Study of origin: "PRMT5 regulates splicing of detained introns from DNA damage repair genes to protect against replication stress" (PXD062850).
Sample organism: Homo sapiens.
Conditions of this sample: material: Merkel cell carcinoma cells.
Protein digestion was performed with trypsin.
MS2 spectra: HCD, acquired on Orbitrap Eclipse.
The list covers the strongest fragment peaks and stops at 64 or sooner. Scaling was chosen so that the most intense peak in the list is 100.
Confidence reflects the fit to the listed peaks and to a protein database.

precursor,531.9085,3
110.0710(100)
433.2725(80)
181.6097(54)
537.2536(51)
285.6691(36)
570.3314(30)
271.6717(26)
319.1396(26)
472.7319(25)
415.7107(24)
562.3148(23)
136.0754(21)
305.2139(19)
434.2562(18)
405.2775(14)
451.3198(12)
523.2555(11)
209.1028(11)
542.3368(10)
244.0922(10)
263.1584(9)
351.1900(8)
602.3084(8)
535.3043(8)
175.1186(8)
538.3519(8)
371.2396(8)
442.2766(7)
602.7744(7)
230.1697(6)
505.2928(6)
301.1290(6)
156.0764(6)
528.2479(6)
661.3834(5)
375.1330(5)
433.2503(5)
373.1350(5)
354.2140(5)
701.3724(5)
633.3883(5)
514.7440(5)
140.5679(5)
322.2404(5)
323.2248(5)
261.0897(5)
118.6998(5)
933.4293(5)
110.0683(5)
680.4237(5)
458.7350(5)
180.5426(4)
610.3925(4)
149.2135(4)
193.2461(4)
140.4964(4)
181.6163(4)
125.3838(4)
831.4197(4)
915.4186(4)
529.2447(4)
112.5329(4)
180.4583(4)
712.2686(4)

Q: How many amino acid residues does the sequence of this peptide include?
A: Residues: 10.

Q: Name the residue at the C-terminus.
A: Tyrosine, Y.

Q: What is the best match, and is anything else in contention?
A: (tmtpro)-QHMENEMAHY [almost certain]

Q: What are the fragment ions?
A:
ion	m/z
Imm-H	110.07
Imm-Y	136.08
internal-AH	209.10
internal-EN	244.09
internal-ME	261.09
b2++	285.67
y2-H2O	301.13
intact tag	305.21
y2	319.14
b3++	351.19
internal-ENE	373.14
internal-MEN	375.13
a1	405.28
b4++	415.71
b1	433.27
b5++	472.73
b6-H2O++	528.25
b6++	537.25
a2	542.34
b2	570.33
b7++	602.77
b3	701.37

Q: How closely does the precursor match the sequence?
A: Error 0.0 ppm vs. calculated m/z 531.9085.

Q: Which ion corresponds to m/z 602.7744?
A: m/z: 602.7744 | Ion: b7++ | Description: the first 7 residues (QHMENEM), charge 2+